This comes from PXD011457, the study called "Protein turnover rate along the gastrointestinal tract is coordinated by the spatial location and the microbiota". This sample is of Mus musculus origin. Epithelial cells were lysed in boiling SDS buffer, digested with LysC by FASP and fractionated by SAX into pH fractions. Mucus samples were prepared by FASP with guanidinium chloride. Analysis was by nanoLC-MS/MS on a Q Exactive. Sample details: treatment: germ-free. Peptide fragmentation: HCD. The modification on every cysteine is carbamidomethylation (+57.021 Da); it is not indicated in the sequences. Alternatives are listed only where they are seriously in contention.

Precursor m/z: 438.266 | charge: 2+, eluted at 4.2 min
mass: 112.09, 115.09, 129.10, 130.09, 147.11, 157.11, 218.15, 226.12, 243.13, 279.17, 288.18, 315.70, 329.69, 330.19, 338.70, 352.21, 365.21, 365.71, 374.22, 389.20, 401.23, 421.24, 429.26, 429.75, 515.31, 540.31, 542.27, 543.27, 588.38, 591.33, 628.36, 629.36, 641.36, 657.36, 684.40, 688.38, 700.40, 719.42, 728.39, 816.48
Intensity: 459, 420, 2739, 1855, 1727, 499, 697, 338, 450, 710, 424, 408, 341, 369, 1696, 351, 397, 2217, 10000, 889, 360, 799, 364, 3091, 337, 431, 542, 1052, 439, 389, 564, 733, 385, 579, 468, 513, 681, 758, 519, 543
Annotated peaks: y1 147.11; y2 218.15; y5 588.38; y6 719.42; b3 401.23; b4^2 279.17; b5^2 329.69; b6^2 365.21; y1-H2O 129.10; y1-NH3 130.09; b4-NH3 540.31; b5-NH3 641.36; prec-H2O^2 429.26; prec-NH3^2 429.75; R-NH3 immonium 112.09
Call: RMIRTAK
Estimated confidence: 99%
Formula: C36H70N14O9S
Explained intensity: 36%
Bonds covered: 6 of 6
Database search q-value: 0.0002
Species: Mus musculus
Precursor neutral mass: 874.517 Da
Stretches of unproven order: none